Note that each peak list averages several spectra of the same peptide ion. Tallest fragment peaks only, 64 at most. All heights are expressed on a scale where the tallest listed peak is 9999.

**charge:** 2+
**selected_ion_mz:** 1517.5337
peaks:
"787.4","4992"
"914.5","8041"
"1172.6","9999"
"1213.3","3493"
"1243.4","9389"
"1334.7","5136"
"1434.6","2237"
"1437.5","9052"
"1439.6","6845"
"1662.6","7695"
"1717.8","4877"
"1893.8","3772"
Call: [Dimethyl]-DAPAESDAEEEAEDDDNEGDDSDNES[Phospho]K[Dimethyl]
Est. probability: 0.45
Other candidates: [Dimethyl]-DAPAESDAEEEAEDDDNEGDDS[Phospho]DNESK[Dimethyl] - 0.45
Species: Arabidopsis thaliana
Interpreted peaks (first sequence): 1172.6: b11, 1243.4: b12, 914.5: b9, 1662.6: y14, 1334.7: y12-H3PO4, 787.4: y6, 1717.8: b16, 1893.8: y17-H3PO4, 1213.3: y22-H3PO4++

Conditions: The sample was obtained from Arabidopsis thaliana. Fragmentation mode: CID. Low-resolution MS/MS; allow 0.5 m/z on fragment masses.